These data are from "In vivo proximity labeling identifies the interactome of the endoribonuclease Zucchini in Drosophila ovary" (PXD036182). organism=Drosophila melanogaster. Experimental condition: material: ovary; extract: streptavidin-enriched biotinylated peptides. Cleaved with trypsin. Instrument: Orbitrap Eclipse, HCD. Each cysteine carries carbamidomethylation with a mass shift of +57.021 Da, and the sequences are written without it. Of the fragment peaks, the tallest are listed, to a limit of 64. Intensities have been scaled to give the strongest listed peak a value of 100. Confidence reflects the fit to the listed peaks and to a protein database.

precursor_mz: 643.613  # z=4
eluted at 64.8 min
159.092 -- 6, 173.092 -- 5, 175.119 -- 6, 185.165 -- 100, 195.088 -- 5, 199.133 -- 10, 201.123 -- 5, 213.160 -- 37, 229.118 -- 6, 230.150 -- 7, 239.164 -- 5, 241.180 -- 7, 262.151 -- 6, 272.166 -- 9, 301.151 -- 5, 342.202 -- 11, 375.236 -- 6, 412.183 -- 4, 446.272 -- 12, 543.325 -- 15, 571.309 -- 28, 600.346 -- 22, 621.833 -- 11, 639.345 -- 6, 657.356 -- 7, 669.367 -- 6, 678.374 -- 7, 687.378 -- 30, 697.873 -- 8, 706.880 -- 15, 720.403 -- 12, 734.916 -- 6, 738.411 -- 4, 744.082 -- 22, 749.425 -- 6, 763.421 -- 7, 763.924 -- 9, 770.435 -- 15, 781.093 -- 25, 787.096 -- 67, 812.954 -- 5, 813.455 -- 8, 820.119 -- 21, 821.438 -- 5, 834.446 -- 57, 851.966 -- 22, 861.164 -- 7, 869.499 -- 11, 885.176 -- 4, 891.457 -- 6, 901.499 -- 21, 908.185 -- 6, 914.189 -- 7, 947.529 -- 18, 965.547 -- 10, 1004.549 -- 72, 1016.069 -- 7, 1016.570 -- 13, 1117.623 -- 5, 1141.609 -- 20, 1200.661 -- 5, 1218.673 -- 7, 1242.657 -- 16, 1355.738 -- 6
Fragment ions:
y1: 175.119
y2: 262.151
y3: 375.236
y4: 446.272
y5: 543.325
y5(2+): 272.166
y6: 600.346
y7: 687.378
y8: 834.446
y9: 947.529
y10: 1004.549
y11: 1141.609
y11(2+): 571.309
y12: 1242.657
y12(2+): 621.833
y13: 1355.738
y13(2+): 678.374
y14(2+): 734.916
y16(2+): 851.966
y17(2+): 901.499
y18(2+): 965.547
y19(2+): 1016.069
y21(3+): 720.403
y22(3+): 744.082
y23(3+): 787.096
y24(3+): 820.119
b2: 213.160
b3: 342.202
b8: 770.435
b9: 869.499
b16(2+): 812.954
y7-H2O: 669.367
a2: 185.165
internal AT: 173.092
internal HG: 195.088
internal IS: 201.123
internal VE: 229.118
internal TK: 230.150
internal AGAT: 301.151
b16(2+) 13C: 813.455
y19(2+) 13C: 1016.570
Proposed peptide: LVEAGATKVYAILTHGIFSGPAISR [0.99]
PTMs: none
Calculated monoisotopic mass: 2570.4221 Da
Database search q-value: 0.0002
Measured neutral mass: 2570.423 Da
Residues the ladder does not order: G5-A6, Y10-A11